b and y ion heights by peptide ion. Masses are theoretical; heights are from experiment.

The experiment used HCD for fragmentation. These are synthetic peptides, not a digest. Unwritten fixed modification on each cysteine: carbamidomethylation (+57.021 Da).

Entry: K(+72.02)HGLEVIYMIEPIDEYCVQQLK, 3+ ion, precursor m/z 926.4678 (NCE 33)
147.1128	105	y1
260.1969	89	y2
338.1823	182	b2
368.7030	31	b6^2+
388.2102	7	y6^2+
388.2554	112	y3
395.2037	58	b3
425.2451	125	b7^2+
506.7767	306	b8^2+
508.2878	96	b4
516.3140	211	y4
572.2970	71	b9^2+
615.3824	147	y5
628.8390	9	b10^2+
637.3304	213	b5
736.3988	568	b6
775.4131	31	y6
849.4828	999	b7
920.4635	7	b15^2+
938.4764	11	y7
1012.5462	941	b8
1067.5190	7	y8
1143.5867	729	b9
1256.6708	148	b10
1385.7134	193	b11

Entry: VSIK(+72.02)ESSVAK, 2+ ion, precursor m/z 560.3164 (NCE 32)
147.1128	171	y1
187.1077	392	b2
218.1499	162	y2
246.1448	2	y5^2+
300.1918	20	b3
317.2183	78	y3
404.2504	47	y4
410.7242	180	y7^2+
467.2662	456	y8^2+
491.2824	203	y5
500.3079	58	b4
510.7822	112	y9^2+
620.3250	650	y6
629.3505	18	b5
716.3825	23	b6
820.4411	999	y7
933.5251	410	y8
1020.5572	380	y9

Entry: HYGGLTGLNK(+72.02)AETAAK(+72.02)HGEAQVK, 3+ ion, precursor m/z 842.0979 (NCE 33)
147.1128	264	y1
246.1812	178	y2
301.1295	999	b2
358.1510	67	b3
374.2398	83	y3
384.7036	245	y7^2+
415.1725	82	b4
445.2769	189	y4
484.7616	99	y8^2+
520.2802	94	y9^2+
528.2565	219	b5
555.7988	88	y10^2+
557.2880	844	b10^2+
574.3195	42	y5
592.8066	104	b11^2+
606.3226	141	y11^2+
629.3042	113	b6
631.3409	575	y6
670.8439	66	y12^2+
686.3256	172	b7
706.3624	102	y13^2+
768.3999	633	y7
799.4097	322	b8
806.4205	57	y14^2+
863.4420	68	y15^2+
913.4526	382	b9
919.9839	41	y16^2+
947.4763	68	b17^2+
948.4947	103	y17^2+
968.5160	398	y8
999.0186	155	y18^2+
1039.5531	430	y9
1076.0269	136	b20^2+
1084.0713	76	y20^2+
1110.5902	373	y10
1112.5820	343	y21^2+
1113.5687	260	b10
1140.0562	163	b21^2+
1184.6058	179	b11
1194.1136	141	y22^2+
1211.6378	466	y11
1313.6484	162	b12
1340.6804	403	y12
1411.7175	423	y13
1414.6962	68	b13
1485.7333	48	b14
1556.7704	118	b15
1611.8336	136	y14
1725.8766	81	y15
1756.8865	103	b16

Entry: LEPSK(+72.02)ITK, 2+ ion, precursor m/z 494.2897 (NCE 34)
147.1128	61	y1
243.1339	260	b2
248.1605	86	y2
361.2445	66	y3
373.2263	679	y6^2+
561.3607	79	y4
648.3926	271	y5
745.4454	999	y6
874.4880	30	y7

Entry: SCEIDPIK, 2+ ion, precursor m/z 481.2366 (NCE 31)
147.1128	898	y1
248.0699	412	b2
260.1969	86	y2
293.1840	6	y5^2+
357.2496	999	y3
377.1125	161	b3
437.7206	106	y7^2+
472.2766	246	y4
490.1966	38	b4
585.3607	269	y5
605.2236	47	b5
702.2763	28	b6
714.4033	702	y6
815.3604	7	b7
874.4339	43	y7

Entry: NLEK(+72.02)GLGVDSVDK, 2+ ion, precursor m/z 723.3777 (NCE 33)
147.1128	108	y1
228.1343	488	b2
262.1397	181	y2
357.1768	285	b3
361.2082	41	y3
448.2402	246	y4
545.2930	34	y10^2+
557.2930	56	b4
563.2672	286	y5
609.8143	21	y11^2+
614.3144	39	b5
662.3356	102	y6
719.3570	646	y7
832.4411	177	y8
889.4625	999	y9
1089.5786	549	y10
1218.6212	385	y11

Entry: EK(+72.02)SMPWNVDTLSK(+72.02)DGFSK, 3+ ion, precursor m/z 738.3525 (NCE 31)
147.1128	999	y1
323.1493	7	b5^2+
330.1660	99	b2
377.1925	14	y6^2+
381.2133	45	y3
416.1889	76	b6^2+
417.1980	120	b3
420.7085	4	y7^2+
438.2347	179	y4
473.2104	68	b7^2+
548.2385	161	b4
553.2617	136	y5
580.2581	77	b9^2+
645.2913	116	b5
687.3239	40	b11^2+
753.3777	133	y6
831.3705	48	b6
840.4098	370	y7
916.9222	11	b15^2+
942.4459	150	y16^2+
945.4135	43	b7
953.4938	98	y8
990.4564	3	b16^2+
1044.4819	4	b8
1054.5415	706	y9
1159.5088	94	b9
1169.5685	222	y10
1260.5565	7	b10
1268.6368	25	y11
1382.6798	13	y12